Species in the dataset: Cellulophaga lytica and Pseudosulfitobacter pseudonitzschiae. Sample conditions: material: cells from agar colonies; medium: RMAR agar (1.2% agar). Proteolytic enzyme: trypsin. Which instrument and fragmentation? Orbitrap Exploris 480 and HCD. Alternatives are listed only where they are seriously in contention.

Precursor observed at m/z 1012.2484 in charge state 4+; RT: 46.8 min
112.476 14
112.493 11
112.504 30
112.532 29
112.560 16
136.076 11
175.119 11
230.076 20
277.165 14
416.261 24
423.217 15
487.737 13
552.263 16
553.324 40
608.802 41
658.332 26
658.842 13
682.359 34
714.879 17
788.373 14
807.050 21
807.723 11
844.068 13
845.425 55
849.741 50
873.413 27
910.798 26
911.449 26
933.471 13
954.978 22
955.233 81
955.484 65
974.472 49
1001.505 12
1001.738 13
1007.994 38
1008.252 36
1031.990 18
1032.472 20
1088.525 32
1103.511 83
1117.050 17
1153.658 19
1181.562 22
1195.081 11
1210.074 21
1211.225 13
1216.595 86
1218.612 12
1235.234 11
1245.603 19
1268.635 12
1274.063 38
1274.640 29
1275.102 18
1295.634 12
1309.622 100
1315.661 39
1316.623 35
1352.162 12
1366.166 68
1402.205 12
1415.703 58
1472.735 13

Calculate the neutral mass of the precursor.
Result 4044.964 Da; calc: (m/z − 1.00728) × 4.

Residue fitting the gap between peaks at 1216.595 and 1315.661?
With a residue mass of 99.068, valine (V) matches the gap of 99.066.

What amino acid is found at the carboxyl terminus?
Residue: arginine (R).

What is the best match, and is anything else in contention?
1. NDSPQTASRPFDATRDGFVLGEGAGALVLEEYEHAVAR - very strong, 99%

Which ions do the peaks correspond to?
immonium Y 136.076 | y1 175.119 | b2 230.076 | y5++ 277.165 | y4 416.261 | y7++ 423.217 | y8++ 487.737 | y9++ 552.263 | y5 553.324 | y10++ 608.802 | y11++ 658.332 | y6 682.359 | y12++ 714.879 | b23+++ 807.050 | y7 845.425 | b25+++ 849.741 | b26+++ 873.413 | y26+++ 910.798 | y36++++ 954.978 | y36++++ isotope 955.233 | y36++++ 2nd isotope 955.484 | y8 974.472 | p-NH3++++ 1007.994 | p-NH3++++ isotope 1008.252 | b19++ 1031.990 | b20++ 1088.525 | y9 1103.511 | b21++ 1117.050 | b22++ 1181.562 | b23++ 1210.074 | y10 1216.595 | b24++ 1245.603 | b26++ 1309.622 | y11 1315.661 | b27++ 1366.166 | b28++ 1415.703